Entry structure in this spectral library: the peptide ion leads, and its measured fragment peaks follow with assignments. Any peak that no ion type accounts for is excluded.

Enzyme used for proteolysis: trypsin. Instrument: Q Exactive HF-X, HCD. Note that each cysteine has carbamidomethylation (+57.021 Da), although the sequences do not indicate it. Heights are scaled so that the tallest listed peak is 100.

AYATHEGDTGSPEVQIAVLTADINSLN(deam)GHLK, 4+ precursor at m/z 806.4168
1090.462	100% (b11)
136.078	73% (immonium Y)
227.107	73% (int. PE)
883.480	65% (y8)
1072.451	64% (b11-H2O)
1283.676	61% (y12)
1111.597	47% (y10)
1182.630	43% (y11)
783.943	42% (y15++)
1396.760	37% (y13)
207.116	34% (a2)
201.127	34% (int. SL)
326.176	34% (int. PEV)
698.892	33% (y13++)
1067.092	30% (y20++)
996.558	27% (y9)
638.359	27% (int. PEVQIA)
1316.551	26% (b13)
454.235	26% (int. PEVQ)
229.122	26% (int. EV)
642.342	26% (y12++)
454.286	25% (y4)
235.111	25% (b2)
147.115	24% (y1)
569.314	22% (y5)
1003.424	22% (b10)
228.138	22% (y6+++)
711.735	22% (y20+++)
213.163	22% (int. VL)
185.131	21% (int. IA)
199.111	21% (int. PE-CO)
567.326	20% (int. PEVQI)
649.776	20% (b13-H2O++)
284.201	19% (int. IAV)
215.143	18% (int. LT)
658.784	18% (b13++)
896.009	18% (y17-NH3++)
904.506	17% (y17++)
682.398	17% (y6)
412.261	16% (int. VQIA)
536.723	16% (b11-H2O++)
845.355	16% (b8)
313.192	16% (int. QIA)
840.484	16% (y16++)
Confidence in the match: secure, 98%

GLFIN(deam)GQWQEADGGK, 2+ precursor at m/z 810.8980
318.186	100% (b3)
120.083	55% (immonium F)
1190.524	38% (y11)
447.228	16% (y5)
261.161	11% (y3)
890.412	10% (y8)
171.115	9% (b2)
652.308	8% (y12++)
576.269	8% (y6)
143.120	8% (a2)
1303.609	6% (y12)
704.330	6% (y7)
376.185	6% (y4)
1075.497	5% (y10)
129.104	5% (y1-H2O)
Confidence in the match: secure, 99%

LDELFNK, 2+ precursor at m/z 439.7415
765.389	100% (y6)
261.160	66% (y2)
650.361	62% (y5)
229.122	61% (b2)
201.126	60% (a2)
408.230	52% (y3)
129.104	46% (y1-H2O)
358.166	43% (b3)
521.317	31% (y4)
120.083	25% (immonium F)
147.115	19% (y1)
244.133	18% (y2-NH3)
391.204	13% (y3-NH3)
632.350	13% (y5-H2O)
130.089	10% (y1-NH3)
748.368	9% (y6-NH3)
747.377	8% (y6-H2O)
330.172	6% (a3)
Confidence in the match: secure, 99%